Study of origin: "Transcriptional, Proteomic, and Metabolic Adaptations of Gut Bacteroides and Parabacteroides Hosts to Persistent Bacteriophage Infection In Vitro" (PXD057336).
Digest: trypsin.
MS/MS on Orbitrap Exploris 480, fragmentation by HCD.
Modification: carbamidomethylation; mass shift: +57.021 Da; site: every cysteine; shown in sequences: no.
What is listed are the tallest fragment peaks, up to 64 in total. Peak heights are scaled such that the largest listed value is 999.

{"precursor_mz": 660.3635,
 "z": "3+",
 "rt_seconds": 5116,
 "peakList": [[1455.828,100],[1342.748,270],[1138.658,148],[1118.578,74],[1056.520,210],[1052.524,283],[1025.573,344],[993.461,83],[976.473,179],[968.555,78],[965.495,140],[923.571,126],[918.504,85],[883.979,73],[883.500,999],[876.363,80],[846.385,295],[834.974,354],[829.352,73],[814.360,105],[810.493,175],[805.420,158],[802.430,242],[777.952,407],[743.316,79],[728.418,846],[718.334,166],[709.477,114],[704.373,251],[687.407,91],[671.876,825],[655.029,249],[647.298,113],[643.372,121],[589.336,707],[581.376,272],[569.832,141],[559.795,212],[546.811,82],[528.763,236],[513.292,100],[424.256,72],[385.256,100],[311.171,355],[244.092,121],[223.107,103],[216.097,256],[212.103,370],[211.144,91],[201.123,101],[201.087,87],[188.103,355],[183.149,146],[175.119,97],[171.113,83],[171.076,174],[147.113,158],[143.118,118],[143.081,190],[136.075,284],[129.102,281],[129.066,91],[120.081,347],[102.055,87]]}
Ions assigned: immonium E = 102.055; immonium F = 120.081; y1-H2O = 129.102; y1 = 147.113; y10 2+ = 528.763; b7 = 810.493; y8-NH3 = 829.352; y8 = 846.385; b8 = 923.571; y10 = 1056.520
ID: NFKPLPLIPIDEASPAEK
Reliability: 60%
Observed mass: 1978.069 Da
Likely interfering peptide: NTPNVIGFLGGSDKPVPLR [z=3] - y1 = 175.119; b2 = 216.097; y3 = 385.256; y5 = 581.376; y9 = 968.555; y10 = 1025.573; y11 = 1138.658; y13 = 1342.748; y14 = 1455.828